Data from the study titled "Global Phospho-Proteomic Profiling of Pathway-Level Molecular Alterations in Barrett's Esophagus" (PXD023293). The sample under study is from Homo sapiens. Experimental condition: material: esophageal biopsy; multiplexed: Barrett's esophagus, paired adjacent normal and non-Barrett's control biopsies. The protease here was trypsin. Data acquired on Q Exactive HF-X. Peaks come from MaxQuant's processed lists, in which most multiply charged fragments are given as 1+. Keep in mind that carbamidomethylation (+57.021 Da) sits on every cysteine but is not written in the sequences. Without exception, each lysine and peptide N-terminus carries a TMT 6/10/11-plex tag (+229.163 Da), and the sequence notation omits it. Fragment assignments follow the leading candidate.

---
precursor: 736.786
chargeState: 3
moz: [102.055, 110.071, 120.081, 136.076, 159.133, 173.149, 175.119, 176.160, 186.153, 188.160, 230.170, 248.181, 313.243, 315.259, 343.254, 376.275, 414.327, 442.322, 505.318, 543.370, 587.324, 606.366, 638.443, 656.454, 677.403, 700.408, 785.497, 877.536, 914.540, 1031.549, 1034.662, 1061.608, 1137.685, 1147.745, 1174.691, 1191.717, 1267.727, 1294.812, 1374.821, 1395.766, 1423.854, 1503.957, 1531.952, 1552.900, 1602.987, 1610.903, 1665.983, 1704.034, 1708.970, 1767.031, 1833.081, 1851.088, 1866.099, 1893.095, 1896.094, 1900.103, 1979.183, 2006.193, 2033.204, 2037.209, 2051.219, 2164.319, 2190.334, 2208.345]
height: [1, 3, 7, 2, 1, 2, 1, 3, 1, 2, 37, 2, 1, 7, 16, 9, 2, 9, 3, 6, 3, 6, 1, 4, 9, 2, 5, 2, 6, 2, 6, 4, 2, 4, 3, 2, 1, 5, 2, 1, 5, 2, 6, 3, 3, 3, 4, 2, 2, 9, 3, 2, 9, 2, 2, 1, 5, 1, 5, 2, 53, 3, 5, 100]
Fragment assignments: 376.28 -> y1 +K; 505.32 -> y2 +E; 606.37 -> y3 +T; 677.40 -> y4 +A; 1034.66 -> y5 +K; 1147.75 -> y6 +L; 1294.81 -> y7 +F; 1423.85 -> y8 +E; 1552.90 -> y9 +E; 1665.98 -> y10 +L; 1767.03 -> y11 +T; 1866.10 -> y12 +V; 343.25 -> b1 +L; 442.32 -> b2 +V; 543.37 -> b3 +T; 656.45 -> b4 +L; 785.50 -> b5 +E; 914.54 -> b6 +E; 1061.61 -> b7 +F; 1174.69 -> b8 +L; 1531.95 -> b9 +K; 1602.99 -> b10 +A; 1704.03 -> b11 +T; 1833.08 -> b12 +E; 638.44 -> b4-18; 315.26 -> a1; 414.33 -> a2; 1503.96 -> a9; 2208.35 -> precursor; 102.06 -> imm E; 120.08 -> imm F; 230.17 -> intact tag
Hits:
1. LVTLEEFLKATEK: 0.99
Chemical formula: C94[13C]12H177N18[15N]3O28
Theoretical neutral mass: 2207.3386 Da
Matched intensity: 71%
Organism: Homo sapiens
Neutral mass: 2207.336 Da
Residues whose order the peaks leave open: none